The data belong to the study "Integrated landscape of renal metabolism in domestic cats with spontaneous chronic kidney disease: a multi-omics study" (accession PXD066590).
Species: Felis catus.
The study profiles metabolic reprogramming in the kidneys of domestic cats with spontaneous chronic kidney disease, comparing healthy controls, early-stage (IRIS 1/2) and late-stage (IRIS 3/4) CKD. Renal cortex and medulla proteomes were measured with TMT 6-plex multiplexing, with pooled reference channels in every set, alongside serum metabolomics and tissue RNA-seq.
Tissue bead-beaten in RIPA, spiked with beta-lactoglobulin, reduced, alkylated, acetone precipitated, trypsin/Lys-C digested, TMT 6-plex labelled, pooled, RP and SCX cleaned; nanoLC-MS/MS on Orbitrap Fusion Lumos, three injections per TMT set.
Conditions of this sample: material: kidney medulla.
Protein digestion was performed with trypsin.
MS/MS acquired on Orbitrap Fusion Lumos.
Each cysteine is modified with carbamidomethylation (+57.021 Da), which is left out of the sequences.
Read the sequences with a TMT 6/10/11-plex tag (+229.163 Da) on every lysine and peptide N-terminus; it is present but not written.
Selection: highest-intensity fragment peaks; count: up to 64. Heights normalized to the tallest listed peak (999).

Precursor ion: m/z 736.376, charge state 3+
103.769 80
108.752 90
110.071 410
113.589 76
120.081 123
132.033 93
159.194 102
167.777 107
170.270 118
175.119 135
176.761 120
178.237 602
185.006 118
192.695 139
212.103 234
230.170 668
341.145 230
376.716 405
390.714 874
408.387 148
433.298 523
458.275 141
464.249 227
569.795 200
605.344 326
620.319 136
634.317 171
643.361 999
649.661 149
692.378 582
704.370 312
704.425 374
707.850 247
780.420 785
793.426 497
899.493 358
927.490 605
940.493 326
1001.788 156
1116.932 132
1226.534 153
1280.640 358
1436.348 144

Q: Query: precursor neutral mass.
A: The m/z less the proton mass (1.00728), all multiplied by 3, is 2206.106 Da.

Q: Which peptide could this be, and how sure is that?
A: VGQEHFPNEFTSGDGK
Certainty: 99%
Close rivals: n/a

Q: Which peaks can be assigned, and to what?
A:
mz,ion
433.298,y2+
605.344,y4+
692.378,y5+
793.426,y6+
940.493,y7+
1280.640,y10+
643.361,b4+
780.420,b5+
390.714,b5++
927.490,b6+
464.249,b6++
569.795,b8++
634.317,b9++
707.850,b10++
899.493,a6+
212.103,int(PN)
341.145,int(PNE)
110.071,immonium H
120.081,immonium F
230.170,whole tag

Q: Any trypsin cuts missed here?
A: Count: 0.

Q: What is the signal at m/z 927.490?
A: What appears at m/z 927.490 is b6+, namely the first 6 residues (VGQEHF), charge 1+.

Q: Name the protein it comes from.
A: CN hydrolase domain-containing protein (UPB1, A0ABI8A9B9), residues 289 to 304.

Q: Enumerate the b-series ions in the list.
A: b4, b5, b6, b8, b9 and b10.